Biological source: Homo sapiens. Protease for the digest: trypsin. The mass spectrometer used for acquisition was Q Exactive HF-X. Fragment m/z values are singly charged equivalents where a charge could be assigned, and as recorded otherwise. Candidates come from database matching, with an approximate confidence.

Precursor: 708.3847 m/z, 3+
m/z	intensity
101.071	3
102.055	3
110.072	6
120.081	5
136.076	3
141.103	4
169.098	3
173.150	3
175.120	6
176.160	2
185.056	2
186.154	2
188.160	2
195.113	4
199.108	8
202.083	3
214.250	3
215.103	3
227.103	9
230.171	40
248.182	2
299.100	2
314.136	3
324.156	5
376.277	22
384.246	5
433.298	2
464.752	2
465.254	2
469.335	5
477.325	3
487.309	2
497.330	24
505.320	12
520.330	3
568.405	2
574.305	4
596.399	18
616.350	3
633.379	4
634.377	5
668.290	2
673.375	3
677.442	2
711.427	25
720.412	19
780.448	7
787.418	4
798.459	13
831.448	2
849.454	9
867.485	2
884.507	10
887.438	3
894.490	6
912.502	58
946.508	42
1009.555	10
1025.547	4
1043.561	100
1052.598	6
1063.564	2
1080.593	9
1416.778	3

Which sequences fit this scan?
[TMT6plex]-PGLVDSNPAPPESQEK[TMT6plex]
Conf.: secure

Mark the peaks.
y7 1043.561
b7 912.502
y6 946.508
tag ion 230.171
b5 711.427
b3 497.330
y1 376.277
y4 720.412
b4 596.399
b6 798.459
y2 505.320
a7 884.507
b8 1009.555
b9 1080.593
int(PE) 227.103
y5 849.454
int(PE-CO) 199.108
b6-H2O 780.448
a9 1052.598
b7-H2O 894.490
a3 469.335
int(PPE) 324.156
b2 384.246
int(PA-CO) 141.103
int(PP) 195.113
y3 633.379
y7-H2O 1025.547
int(VD) 215.103
y3-NH3 616.350
int(PA) 169.098
imm E 102.055
imm Q 101.071
int(PES) 314.136
int(SN) 202.083
b9-NH3 1063.564
y5-H2O 831.448
y6-H2O(2+) 464.752
int(PPESQE) 668.290
y2-H2O 487.309
a4 568.405

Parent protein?
Cytochrome c oxidase copper chaperone (COX17, Q14061), residues 2 to 17.

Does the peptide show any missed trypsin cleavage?
None present.

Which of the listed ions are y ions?
y1, y2, y3, y4, y5, y6 and y7.

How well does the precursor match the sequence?
A theoretical m/z of 708.3843 puts the error at +0.5 ppm.